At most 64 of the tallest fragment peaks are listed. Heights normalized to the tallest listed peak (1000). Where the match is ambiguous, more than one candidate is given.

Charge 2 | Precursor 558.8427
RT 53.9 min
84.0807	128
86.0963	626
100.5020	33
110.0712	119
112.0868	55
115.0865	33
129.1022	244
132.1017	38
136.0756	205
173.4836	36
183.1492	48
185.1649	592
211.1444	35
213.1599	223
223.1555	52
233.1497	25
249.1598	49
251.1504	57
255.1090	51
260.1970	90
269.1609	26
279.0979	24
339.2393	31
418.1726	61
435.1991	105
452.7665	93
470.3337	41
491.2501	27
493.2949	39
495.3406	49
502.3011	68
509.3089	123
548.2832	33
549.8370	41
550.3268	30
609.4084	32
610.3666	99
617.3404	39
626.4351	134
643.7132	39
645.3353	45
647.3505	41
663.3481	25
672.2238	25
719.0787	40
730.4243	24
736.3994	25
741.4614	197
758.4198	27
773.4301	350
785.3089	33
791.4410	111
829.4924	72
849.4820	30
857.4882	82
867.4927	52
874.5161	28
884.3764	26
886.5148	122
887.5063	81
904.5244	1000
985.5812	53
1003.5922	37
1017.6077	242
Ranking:
1. VLYDRPLKI: 99%
Chemical formula: C53H89N13O13
Explained intensity: 71%
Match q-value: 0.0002
Source protein: RNA-binding protein 15 (RBM15, Q96T37)
Location: 239-247
Species: Homo sapiens
Observed mass: 1115.671 Da
Order not fixed by the main ion series: P6-L7
Interpreted peaks:
m/z 132.1017: y1
m/z 260.1970: y2
m/z 470.3337: y4
m/z 626.4351: y5
m/z 741.4614: y6
m/z 904.5244: y7
m/z 452.7665: y7^2
m/z 1017.6077: y8
m/z 509.3089: y8^2
m/z 213.1599: b2
m/z 491.2501: b4
m/z 647.3505: b5
m/z 857.4882: b7
m/z 985.5812: b8
m/z 493.2949: b8^2
m/z 609.4084: y5-NH3
m/z 886.5148: y7-H2O
m/z 887.5063: y7-NH3
m/z 185.1649: a2
m/z 829.4924: a7
m/z 549.8370: prec-H2O^2
m/z 550.3268: prec-NH3^2
m/z 183.1492: internal PL-CO
m/z 211.1444: internal PL
m/z 279.0979: internal YD
m/z 339.2393: internal PLK
m/z 435.1991: internal YDR
m/z 495.3406: internal RPLK
m/z 548.2832: internal LYDR
m/z 84.0807: immonium K-NH3
m/z 86.0963: immonium L/I
m/z 112.0868: immonium R-NH3
m/z 136.0756: immonium Y

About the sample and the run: Sample from Homo sapiens. Protease digestion: not performed. Precursors were fragmented using HCD; instrument: Orbitrap Fusion.